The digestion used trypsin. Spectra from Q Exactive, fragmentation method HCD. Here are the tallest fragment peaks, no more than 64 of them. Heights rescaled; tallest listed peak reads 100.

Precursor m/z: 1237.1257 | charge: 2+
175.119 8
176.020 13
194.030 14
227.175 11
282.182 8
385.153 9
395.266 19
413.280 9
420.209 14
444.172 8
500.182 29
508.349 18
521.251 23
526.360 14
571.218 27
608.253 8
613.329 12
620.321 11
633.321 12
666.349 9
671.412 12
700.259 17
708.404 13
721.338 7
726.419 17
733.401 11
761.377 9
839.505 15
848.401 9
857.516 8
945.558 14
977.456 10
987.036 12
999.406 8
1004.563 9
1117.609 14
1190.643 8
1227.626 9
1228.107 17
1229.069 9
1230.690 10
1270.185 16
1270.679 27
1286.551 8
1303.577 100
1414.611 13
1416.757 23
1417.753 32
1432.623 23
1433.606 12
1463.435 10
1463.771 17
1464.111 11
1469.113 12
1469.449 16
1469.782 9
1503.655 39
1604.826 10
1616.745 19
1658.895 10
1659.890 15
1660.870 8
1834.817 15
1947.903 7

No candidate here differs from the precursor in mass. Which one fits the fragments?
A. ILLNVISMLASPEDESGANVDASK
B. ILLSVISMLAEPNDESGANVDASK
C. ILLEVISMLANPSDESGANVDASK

Candidate B, ILLSVISMLAEPNDESGANVDASK. Count the b and y ions that match: 6 for A, 14 for B and 6 for C.

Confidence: firm
Ions assigned: [(420.209, "y4"), (633.321, "y6"), (761.377, "y8"), (848.401, "y9"), (977.456, "y10"), (1303.577, "y13"), (1432.623, "y14"), (1503.655, "y15"), (1616.745, "y16"), (1834.817, "y18"), (1947.903, "y19"), (227.175, "b2"), (526.360, "b5"), (857.516, "b8"), (1286.551, "y13-NH3"), (1414.611, "y14-H2O"), (508.349, "b5-H2O"), (839.505, "b8-H2O")]